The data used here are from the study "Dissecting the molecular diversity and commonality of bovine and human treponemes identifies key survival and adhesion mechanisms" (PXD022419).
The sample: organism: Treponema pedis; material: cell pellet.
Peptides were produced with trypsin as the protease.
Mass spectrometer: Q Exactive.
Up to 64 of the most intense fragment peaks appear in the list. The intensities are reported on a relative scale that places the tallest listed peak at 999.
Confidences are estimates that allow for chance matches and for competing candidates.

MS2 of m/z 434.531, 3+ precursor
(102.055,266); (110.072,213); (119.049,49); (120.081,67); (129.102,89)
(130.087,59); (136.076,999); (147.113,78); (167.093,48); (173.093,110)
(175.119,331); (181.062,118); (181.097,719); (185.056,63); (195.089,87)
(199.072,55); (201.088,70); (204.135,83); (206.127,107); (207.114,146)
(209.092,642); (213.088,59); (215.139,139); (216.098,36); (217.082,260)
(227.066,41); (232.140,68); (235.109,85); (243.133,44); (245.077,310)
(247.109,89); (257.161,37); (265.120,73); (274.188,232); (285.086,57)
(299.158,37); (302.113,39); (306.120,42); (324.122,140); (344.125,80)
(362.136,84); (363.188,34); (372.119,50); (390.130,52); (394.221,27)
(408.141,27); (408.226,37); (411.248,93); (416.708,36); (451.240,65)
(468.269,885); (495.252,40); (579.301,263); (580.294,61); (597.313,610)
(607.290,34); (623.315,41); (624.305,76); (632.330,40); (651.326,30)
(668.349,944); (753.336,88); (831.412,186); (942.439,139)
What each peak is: 175.119 = y1 +R | 274.188 = y2 +V | 411.248 = y3 +H | 206.127 = y3^2 | 468.269 = y4 +G | 597.313 = y5 +E | 299.158 = y5^2 | 668.349 = y6 +A | 831.412 = y7 +Y | 257.161 = y2-NH3 | 394.221 = y3-NH3 | 451.240 = y4-NH3 | 579.301 = y5-H2O | 651.326 = y6-NH3 | 942.439 = y8-H2O | 209.092 = b2-H2O | 324.122 = b3-H2O | 102.055 = a1 | 167.093 = GH-CO internal | 173.093 = AE-CO internal | 195.089 = GH internal | 201.088 = AE internal | 207.114 = YA-CO internal | 213.088 = PD internal | 217.082 = DE-CO internal | 227.066 = DE-H2O internal | 235.109 = YA internal | 245.077 = DE internal | 390.130 = DEY-H2O internal | 408.141 = DEY internal | 110.072 = immonium H | 136.076 = immonium Y
Assignment: EPDEYAEGHVR
Estimated confidence: 99%
PTMs: none
Monoisotopic mass: 1300.5684 Da
Backbone bonds with an ion: 7 of 10
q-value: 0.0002
Measured neutral mass: 1300.571 Da
Order not fixed by the main ion series: E1-E4